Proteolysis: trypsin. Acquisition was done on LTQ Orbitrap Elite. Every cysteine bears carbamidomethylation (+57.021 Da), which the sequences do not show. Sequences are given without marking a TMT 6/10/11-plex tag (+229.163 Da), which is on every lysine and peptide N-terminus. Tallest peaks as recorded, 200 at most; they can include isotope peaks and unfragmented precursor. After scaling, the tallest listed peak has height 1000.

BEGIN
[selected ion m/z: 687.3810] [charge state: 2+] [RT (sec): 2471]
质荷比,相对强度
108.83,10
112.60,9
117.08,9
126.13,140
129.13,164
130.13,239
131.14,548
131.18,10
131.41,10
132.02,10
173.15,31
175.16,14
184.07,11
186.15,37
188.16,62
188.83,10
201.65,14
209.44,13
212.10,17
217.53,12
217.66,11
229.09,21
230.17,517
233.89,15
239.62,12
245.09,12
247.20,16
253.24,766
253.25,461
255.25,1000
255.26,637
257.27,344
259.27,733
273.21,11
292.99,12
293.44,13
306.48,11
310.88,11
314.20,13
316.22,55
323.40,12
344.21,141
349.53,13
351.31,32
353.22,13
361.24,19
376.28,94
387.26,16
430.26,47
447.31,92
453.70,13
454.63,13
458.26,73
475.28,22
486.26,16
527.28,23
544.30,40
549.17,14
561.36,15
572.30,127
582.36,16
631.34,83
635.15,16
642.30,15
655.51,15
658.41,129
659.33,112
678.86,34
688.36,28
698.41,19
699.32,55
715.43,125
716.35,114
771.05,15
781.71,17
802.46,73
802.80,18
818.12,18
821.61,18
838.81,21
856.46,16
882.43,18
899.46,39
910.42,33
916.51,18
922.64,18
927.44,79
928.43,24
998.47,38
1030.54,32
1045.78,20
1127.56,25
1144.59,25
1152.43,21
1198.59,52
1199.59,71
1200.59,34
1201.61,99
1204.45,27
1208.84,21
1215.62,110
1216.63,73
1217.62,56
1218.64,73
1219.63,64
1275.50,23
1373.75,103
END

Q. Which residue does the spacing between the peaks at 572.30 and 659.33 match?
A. Measured gap 87.03 versus residue mass 87.03: a match to serine (S).

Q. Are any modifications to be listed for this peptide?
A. No modifications to list.

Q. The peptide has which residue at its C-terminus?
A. Residue: lysine (K).

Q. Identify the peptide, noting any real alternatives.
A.
1) NNNSGPNAK (99%)

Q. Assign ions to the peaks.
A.
- 131.14: reporter ion
- 230.17: intact tag
- 130.13: reporter ion
- 129.13: reporter ion
- 344.21: b1
- 126.13: reporter ion
- 658.41: y4
- 572.30: b3
- 715.43: y5
- 716.35: b5
- 659.33: b4
- 1373.75: parent
- 376.28: y1
- 447.31: y2
- 631.34: a4
- 927.44: b7
- 802.46: y6
- 458.26: b2
- 316.22: a1
- 699.32: b5-NH3
- 430.26: a2
- 544.30: a3
- 899.46: a7
- 678.86: parent-NH3++
- 910.42: b7-NH3
- 1030.54: y8
- 688.36: a5
- 698.41: y5-NH3
- 916.51: y7
- 561.36: y3

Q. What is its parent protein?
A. Succinate--CoA ligase [ADP/GDP-forming] subunit alpha, mitochondrial (MGAL_10B010943, A0A8B6FPV0), residues 252 to 260.

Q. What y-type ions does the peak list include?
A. y1, y2, y3, y4, y5, y6, y7 and y8.

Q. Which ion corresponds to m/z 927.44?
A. That's b7 at m/z 927.44, in other words the first 7 residues (NNNSGPN), charge 1+.